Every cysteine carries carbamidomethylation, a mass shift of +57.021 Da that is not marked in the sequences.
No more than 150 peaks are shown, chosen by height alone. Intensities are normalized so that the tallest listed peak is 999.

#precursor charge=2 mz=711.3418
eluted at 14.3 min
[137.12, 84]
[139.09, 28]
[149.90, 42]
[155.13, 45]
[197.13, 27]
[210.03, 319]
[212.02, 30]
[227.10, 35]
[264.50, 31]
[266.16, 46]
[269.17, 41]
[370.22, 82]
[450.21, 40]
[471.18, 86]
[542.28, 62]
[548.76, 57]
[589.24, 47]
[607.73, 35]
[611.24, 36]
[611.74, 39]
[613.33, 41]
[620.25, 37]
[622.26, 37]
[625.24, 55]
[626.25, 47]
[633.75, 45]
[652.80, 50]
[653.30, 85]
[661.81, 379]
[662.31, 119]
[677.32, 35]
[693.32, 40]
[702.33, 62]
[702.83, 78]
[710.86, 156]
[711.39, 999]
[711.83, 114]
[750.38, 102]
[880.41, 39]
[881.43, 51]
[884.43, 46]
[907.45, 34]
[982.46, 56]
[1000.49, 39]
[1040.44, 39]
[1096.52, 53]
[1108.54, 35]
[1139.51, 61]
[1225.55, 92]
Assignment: VPENTMHAMQQK[Label:13C(6)15N(2)] - 99%
Modifications: a heavy SILAC label on K12; Calculated mass: 1420.6683 Da; Cleavages seen: 10 of 11; Species: Homo sapiens; Observed mass: 1420.669 Da; Residues the ladder does not order: M9-Q10
Peak identities: 137.12 y1-H2O; 155.13 y1; 197.13 b2; 227.10 internal-PE; 266.16 y2-NH3; 542.28 y4; 548.76 y9++; 613.33 y5; 652.80 y11-H2O++; 653.30 y11-NH3++; 661.81 y11++; 662.31 y11++ isotope; 702.33 precursor-H2O++; 702.83 precursor-NH3++; 750.38 y6; 880.41 b8; 881.43 y7; 982.46 y8; 1096.52 y9; 1139.51 b10; 1225.55 y10

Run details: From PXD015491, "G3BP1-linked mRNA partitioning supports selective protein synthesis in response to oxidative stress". The sample is from Homo sapiens. Recorded for this sample: strain: PC-3; material: cells; extract: streptavidin pull-down of APEX-biotinylated proteins; silac mix: light empty-vector APEX control and heavy APEX-G3BP1. For digestion, trypsin was used. For these measurements the instrument was Orbitrap Fusion Lumos and fragmentation was done by HCD.